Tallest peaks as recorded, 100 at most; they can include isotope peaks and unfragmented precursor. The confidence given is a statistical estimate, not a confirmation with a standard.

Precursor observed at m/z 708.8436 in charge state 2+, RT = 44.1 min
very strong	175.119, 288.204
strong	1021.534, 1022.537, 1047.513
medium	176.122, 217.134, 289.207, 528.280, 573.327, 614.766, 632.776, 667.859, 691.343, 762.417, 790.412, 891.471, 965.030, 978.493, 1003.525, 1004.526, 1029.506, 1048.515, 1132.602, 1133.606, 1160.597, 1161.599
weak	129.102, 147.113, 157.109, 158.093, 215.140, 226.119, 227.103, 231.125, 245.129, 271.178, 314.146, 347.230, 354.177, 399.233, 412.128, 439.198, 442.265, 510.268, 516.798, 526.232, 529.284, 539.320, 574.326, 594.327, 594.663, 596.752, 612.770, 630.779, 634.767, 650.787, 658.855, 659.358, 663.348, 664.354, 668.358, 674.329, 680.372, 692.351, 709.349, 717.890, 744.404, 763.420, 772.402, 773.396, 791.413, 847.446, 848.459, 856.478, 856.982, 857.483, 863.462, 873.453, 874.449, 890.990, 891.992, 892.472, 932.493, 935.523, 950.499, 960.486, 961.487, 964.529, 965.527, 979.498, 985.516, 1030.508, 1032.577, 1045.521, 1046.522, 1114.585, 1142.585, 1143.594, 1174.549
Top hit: ELERYVTSC[+47.9847]LR
Estimated confidence: fairly confident, 90%
Other possibilities: none found
Elemental formula: C58H97N17O22S
Calculated mass: 1415.6715 Da
Intensity explained: 52%
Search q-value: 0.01
Species: Homo sapiens
Measured neutral mass: 1415.673 Da
Order not fixed by the main ion series: E1-L2
Matched peaks:
  157.109 y1-H2O
  158.093 y1-NH3
  175.119 y1
  176.122 y1 iso1
  215.140 a2
  271.178 y2-NH3
  288.204 y2
  289.207 y2 iso1
  314.146 y5^2+
  439.198 y3
  510.268 b4-H2O
  526.232 y4
  528.280 b4
  529.284 b4 iso1
  663.348 a5
  664.354 a5 iso1
  691.343 b5
  692.351 b5 iso1
  762.417 a6
  763.420 a6 iso1
  772.402 b6-H2O
  790.412 b6
  791.413 b6 iso1
  863.462 a7
  873.453 b7-H2O
  874.449 b7-H2O iso1
  891.471 b7
  892.472 b7 iso1
  950.499 a8
  960.486 b8-H2O
  961.487 b8-H2O iso1
  978.493 b8
  979.498 b8 iso1
  1045.521 y8
  1046.522 y8 iso1
  1174.549 y9

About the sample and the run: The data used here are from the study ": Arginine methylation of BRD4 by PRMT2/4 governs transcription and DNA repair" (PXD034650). Organism(s): Homo sapiens. Sample conditions: strain: HEK293T; material: Myc-BRD4 immunoprecipitate gel band; genotype: overexpression of Myc-BRD4. Proteins were cut into peptides with trypsin. Acquisition details: instrument Orbitrap Fusion Lumos, fragmentation HCD.